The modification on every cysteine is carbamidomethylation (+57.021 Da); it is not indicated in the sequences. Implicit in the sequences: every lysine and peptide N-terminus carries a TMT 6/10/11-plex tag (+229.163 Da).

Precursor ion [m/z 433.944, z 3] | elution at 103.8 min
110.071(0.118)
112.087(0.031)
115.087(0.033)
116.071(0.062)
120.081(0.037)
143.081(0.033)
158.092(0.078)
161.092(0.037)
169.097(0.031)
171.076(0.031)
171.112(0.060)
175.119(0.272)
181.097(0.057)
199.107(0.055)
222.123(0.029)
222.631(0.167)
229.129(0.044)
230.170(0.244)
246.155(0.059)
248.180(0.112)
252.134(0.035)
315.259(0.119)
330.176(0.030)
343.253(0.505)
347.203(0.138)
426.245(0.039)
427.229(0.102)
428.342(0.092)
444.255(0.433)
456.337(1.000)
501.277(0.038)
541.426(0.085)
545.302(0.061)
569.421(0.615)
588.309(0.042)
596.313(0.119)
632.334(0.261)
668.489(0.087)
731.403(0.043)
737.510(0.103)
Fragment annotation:
- b2, 456.337
- b3, 569.421
- b1, 343.253
- y4, 444.255
- y1, 175.119
- y6, 632.334
- cleaved tag, 230.170
- y4 2+, 222.631
- y3, 347.203
- a1, 315.259
- b5-H2O, 737.510
- y4-NH3, 427.229
- a2, 428.342
- b4, 668.489
- a3, 541.426
- y1-NH3, 158.092
- y5, 545.302
- int(TP-CO), 171.112
- y2, 246.155
- int(TP-H2O), 181.097
- int(TP), 199.107
- y2-NH3, 229.129
- y7, 731.403
- y4-H2O, 426.245
- imm(R-NH3), 112.087
- y3-NH3, 330.176
Assignment: LLIVSTPTAR
Estimated confidence: 0.99
Modified residues: only the fixed ones; Formula: C56[13C]4H107N14[15N]O16; Monoisotopic mass: 1298.8125 Da; Explained intensity: 86%; Bonds covered: 9 of 9; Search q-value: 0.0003; Protein match: Sushi-repeat-containing protein SRPX (Srpx, Q9R0M3); Position in protein: 342-351; Neutral mass: 1298.810 Da

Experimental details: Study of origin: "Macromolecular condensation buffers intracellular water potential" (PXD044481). organism=Mus musculus. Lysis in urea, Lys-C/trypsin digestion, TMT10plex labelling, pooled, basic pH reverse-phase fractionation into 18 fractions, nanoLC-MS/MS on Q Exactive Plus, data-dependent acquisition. The sample: material: primary lung fibroblasts; tmt channels: control, hypoosmotic, hyperosmotic, low temperature, high temperature (duplicates) mixed in one run. The protease here was trypsin. Ion dissociation was performed by HCD.